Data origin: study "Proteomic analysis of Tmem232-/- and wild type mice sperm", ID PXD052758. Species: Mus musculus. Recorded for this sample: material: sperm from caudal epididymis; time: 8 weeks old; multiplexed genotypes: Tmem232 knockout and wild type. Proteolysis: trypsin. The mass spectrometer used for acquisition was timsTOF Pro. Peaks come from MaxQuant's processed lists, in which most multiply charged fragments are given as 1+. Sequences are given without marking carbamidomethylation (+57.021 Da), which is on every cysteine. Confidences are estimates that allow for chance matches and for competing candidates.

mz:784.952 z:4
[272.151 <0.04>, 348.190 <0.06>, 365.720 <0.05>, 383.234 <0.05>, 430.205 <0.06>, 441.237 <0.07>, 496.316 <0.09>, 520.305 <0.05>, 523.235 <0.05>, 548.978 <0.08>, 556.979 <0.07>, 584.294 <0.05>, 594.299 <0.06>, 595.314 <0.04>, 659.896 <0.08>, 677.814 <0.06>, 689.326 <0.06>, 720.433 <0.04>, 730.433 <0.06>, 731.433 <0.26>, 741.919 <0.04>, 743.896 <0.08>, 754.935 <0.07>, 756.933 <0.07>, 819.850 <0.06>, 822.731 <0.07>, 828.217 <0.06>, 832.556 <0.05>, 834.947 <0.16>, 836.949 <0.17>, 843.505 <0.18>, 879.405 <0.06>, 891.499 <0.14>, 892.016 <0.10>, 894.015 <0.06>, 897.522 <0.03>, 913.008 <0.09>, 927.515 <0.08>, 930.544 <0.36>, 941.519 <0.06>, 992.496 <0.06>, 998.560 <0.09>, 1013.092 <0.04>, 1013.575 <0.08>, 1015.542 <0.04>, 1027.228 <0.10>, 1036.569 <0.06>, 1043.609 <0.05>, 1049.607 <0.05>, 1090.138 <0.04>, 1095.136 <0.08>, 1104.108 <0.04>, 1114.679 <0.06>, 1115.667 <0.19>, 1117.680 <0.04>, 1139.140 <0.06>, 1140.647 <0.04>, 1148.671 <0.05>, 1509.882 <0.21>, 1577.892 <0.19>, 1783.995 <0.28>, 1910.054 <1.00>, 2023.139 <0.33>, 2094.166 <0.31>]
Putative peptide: GTTWRSPGLVRLALCLAGLALSLYALHVK
Certainty: highly likely
Modifications: only the fixed ones; Intensity explained: 49%; Cleavages seen: 12 of 28; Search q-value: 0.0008; Protein match: Vitamin K epoxide reductase complex subunit 1 (Vkorc1, Q9CRC0); Position in protein: 2-30; Precursor neutral mass: 3135.779 Da
Peak identities:
[272.151 <0.04> none, 348.190 <0.06> int. LYA, 365.720 <0.05> y6^2, 383.234 <0.05> y3, 430.205 <0.06> none, 441.237 <0.07> none, 496.316 <0.09> y4, 520.305 <0.05> none, 523.235 <0.05> none, 548.978 <0.08> none, 556.979 <0.07> b15^3, 584.294 <0.05> b5-18, 594.299 <0.06> none, 595.314 <0.04> none, 659.896 <0.08> none, 677.814 <0.06> none, 689.326 <0.06> b6, 720.433 <0.04> none, 730.433 <0.06> y6, 731.433 <0.26> none, 741.919 <0.04> none, 743.896 <0.08> none, 754.935 <0.07> b14^2, 756.933 <0.07> none, 819.850 <0.06> none, 822.731 <0.07> none, 828.217 <0.06> none, 832.556 <0.05> none, 834.947 <0.16> b15^2, 836.949 <0.17> none, 843.505 <0.18> y7, 879.405 <0.06> none, 891.499 <0.14> b16^2, 892.016 <0.10> none, 894.015 <0.06> none, 897.522 <0.03> none, 913.008 <0.09> none, 927.515 <0.08> none, 930.544 <0.36> y8, 941.519 <0.06> none, 992.496 <0.06> none, 998.560 <0.09> none, 1013.092 <0.04> none, 1013.575 <0.08> none, 1015.542 <0.04> none, 1027.228 <0.10> none, 1036.569 <0.06> none, 1043.609 <0.05> y9, 1049.607 <0.05> none, 1090.138 <0.04> none, 1095.136 <0.08> b21-18^2, 1104.108 <0.04> b21^2, 1114.679 <0.06> y10, 1115.667 <0.19> none, 1117.680 <0.04> none, 1139.140 <0.06> b22-17^2, 1140.647 <0.04> none, 1148.671 <0.05> none, 1509.882 <0.21> none, 1577.892 <0.19> none, 1783.995 <0.28> none, 1910.054 <1.00> b18, 2023.139 <0.33> b19, 2094.166 <0.31> b20]